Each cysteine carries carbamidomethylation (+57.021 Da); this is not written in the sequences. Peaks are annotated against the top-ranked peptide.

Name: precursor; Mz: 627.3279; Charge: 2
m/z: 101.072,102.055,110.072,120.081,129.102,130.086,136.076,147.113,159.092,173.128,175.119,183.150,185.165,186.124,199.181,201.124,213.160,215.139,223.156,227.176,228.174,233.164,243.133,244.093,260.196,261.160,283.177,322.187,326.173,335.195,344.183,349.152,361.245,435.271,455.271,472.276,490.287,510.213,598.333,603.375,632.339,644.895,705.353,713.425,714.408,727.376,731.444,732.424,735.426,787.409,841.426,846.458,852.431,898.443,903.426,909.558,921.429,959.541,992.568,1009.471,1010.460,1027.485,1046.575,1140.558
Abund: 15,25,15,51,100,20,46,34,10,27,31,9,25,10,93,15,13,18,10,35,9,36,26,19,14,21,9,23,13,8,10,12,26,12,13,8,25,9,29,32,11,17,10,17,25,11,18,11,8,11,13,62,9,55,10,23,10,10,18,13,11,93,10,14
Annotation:
immonium E: 102.06
immonium F: 120.08
immonium Y: 136.08
y1: 175.12
a2: 199.18
b2: 227.18
y2: 322.19
y3: 435.27
y4: 598.33
y5: 727.38
y6: 841.43
y7: 898.44
y8-H2O: 1009.47
y8-NH3: 1010.46
y8: 1027.49
Plausible peptides:
* LIEGNEYIFR - tentative
* LLEGNEYIFR - tentative
I/L variants: identical fragment masses.
Precursor neutral mass: 1252.641 Da
Apparently also in the isolation window: VKNAYEESLDQLETLK/3 at m/z 627.33, with y1 147.11, y2 260.20, y3 361.25, y4 490.29, y5 603.38, b6 705.35, y7 846.46, b8 921.43, y8 959.54, y9 1046.58

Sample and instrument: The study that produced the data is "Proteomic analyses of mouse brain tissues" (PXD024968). The sample comes from Mus musculus. Proteolytic enzyme: trypsin. These are HCD spectra acquired on Q Exactive HF.